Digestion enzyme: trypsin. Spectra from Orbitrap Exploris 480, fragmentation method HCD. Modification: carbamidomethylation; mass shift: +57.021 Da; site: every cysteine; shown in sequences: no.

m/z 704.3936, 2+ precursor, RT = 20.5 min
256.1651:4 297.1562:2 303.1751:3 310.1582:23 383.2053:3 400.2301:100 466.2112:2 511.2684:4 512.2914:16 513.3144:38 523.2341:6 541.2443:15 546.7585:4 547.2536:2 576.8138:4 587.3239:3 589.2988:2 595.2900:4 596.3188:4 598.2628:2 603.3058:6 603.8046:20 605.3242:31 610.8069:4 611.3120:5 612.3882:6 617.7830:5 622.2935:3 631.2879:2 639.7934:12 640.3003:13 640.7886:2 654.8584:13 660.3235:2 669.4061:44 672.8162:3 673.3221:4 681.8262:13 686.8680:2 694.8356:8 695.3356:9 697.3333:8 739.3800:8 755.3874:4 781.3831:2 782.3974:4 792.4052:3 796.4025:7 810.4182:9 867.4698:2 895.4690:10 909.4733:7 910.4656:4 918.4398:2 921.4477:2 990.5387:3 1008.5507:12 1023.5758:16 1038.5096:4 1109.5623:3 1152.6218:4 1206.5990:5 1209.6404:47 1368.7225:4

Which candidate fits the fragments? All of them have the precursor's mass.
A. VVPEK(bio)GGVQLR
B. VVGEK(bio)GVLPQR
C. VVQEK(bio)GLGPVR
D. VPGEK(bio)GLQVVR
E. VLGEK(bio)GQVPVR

It is B, VVGEK(bio)GVLPQR. The counts of b and y ions that match are 3 for A, 17 for B, 4 for C, 1 for D and 2 for E.

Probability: 0.90
Peak labels: b3 = 256.1651, y2 = 303.1751, y3-17 = 383.2053, y3 = 400.2301, internal K(bio)GV = 511.2684, y7^2 = 512.2914, y4 = 513.3144, internal GEK(bio)-18 = 523.2341, internal GEK(bio) = 541.2443, y8^2 = 576.8138, y9-18^2 = 596.3188, internal GEK(bio)G = 598.2628, y9^2 = 605.3242, y5 = 612.3882, y10^2 = 654.8584, y6 = 669.4061, b5 = 739.3800, b6 = 796.4025, a7 = 867.4698, b7 = 895.4690, b8-18 = 990.5387, b8 = 1008.5507, y7 = 1023.5758, y8 = 1152.6218, y9 = 1209.6404